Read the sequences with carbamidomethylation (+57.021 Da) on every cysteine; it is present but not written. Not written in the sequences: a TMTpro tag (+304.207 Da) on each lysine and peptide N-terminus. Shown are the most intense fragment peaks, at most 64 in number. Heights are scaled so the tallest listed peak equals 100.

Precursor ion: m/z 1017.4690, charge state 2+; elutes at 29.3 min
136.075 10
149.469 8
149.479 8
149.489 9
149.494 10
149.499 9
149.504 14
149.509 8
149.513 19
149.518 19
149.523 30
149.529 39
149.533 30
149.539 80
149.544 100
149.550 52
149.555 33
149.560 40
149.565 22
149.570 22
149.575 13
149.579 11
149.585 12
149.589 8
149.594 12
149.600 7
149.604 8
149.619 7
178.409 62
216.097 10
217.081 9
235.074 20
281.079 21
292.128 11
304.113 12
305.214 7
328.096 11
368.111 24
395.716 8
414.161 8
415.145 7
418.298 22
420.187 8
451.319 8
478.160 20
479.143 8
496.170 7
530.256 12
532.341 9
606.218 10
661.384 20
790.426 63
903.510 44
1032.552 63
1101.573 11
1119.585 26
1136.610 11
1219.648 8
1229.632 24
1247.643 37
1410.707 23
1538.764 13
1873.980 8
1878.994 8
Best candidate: INEELESQYQQSM[+15.9949]D (confidence 0.99)
Mods: oxidation on M13 | Backbone bonds with an ion: 12 of 13 | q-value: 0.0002 | Protein: Small acidic protein (SMAP, O00193) | Protein positions: 76-89 | Organism: Homo sapiens | Observed mass: 2032.923 Da | Specificity: one end was not made by the enzyme | Residues whose order the peaks leave open: M13-D14
Labelled peaks:
y2: 281.08
y3: 368.11
y4: 496.17
b1: 418.30
b2: 532.34
b3: 661.38
b4: 790.43
b5: 903.51
b6: 1032.55
b7: 1119.59
b8: 1247.64
b9: 1410.71
b10: 1538.76
y2-CH4SO: 217.08
y3-CH4SO: 304.11
y4-H2O: 478.16
y4-NH3: 479.14
y5-H2O: 606.22
b7-H2O: 1101.57
b8-H2O: 1229.63
a8: 1219.65
int. QYQ: 420.19
Imm-Y: 136.08
cleaved tag: 305.21

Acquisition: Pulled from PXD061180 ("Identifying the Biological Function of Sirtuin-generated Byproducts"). In terms of species, the sample is from Homo sapiens. Conditions of this sample: strain: HCT116; material: cell lysate; extract: soluble fraction after 48-58 °C heat gradient; multiplexed treatments: water control, O-acetyl-ADP-ribose, ADP-ribose, nicotinamide, NAD, AMP (1 mM each). Proteins were cut into peptides with trypsin. Spectra were acquired by HCD fragmentation; the instrument was Orbitrap Fusion Lumos.